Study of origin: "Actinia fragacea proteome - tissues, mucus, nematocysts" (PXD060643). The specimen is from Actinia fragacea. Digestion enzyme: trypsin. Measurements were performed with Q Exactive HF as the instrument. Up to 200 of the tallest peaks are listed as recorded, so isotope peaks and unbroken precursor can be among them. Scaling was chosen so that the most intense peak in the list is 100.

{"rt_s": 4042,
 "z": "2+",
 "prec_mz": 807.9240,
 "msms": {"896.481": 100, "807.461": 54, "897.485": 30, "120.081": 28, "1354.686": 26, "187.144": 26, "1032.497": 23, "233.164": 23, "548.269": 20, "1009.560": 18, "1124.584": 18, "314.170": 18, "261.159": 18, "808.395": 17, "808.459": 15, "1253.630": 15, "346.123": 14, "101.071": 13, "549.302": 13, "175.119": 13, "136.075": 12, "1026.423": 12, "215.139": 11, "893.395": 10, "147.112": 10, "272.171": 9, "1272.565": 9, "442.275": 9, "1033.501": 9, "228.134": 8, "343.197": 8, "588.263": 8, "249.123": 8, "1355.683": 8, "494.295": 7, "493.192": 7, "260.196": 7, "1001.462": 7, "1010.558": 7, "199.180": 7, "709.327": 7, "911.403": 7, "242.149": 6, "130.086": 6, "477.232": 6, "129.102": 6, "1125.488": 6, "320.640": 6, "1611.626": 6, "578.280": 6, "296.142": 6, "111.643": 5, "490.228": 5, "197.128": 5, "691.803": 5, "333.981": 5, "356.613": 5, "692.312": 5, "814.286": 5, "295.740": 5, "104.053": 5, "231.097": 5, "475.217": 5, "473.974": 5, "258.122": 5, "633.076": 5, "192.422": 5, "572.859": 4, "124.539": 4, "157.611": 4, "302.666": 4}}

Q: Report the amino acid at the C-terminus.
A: That is arginine (R).

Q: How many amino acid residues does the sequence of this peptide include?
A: Residue count: 14.

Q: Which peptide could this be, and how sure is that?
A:
1. IFTEDLPEVEGLPR (confidence 99%)

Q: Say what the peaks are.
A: 896.481 [y8] | 897.485 [y8 isotope] | 120.081 [Imm-F] | 1354.686 [y12] | 233.164 [a2] | 1009.560 [y9] | 1124.584 [y10] | 261.159 [b2] | 1253.630 [y11] | 346.123 [TED internal] | 175.119 [y1] | 272.171 [y2] | 442.275 [y4] | 588.263 [b5-H2O] | 249.123 [FT internal] | 1355.683 [y12 isotope] | 493.192 [FTED internal] | 1010.558 [y9 isotope] | 231.097 [TE internal]

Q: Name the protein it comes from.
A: Vam6/Vps39-like protein (LOC116301793, A0A6P8IJ74, Actinia tenebrosa), residues 570 to 583.

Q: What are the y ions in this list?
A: y1, y2, y4, y8, y9, y10, y11 and y12.

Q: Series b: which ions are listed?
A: b2.

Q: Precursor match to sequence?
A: A theoretical m/z of 807.9223 puts the error at +2.1 ppm.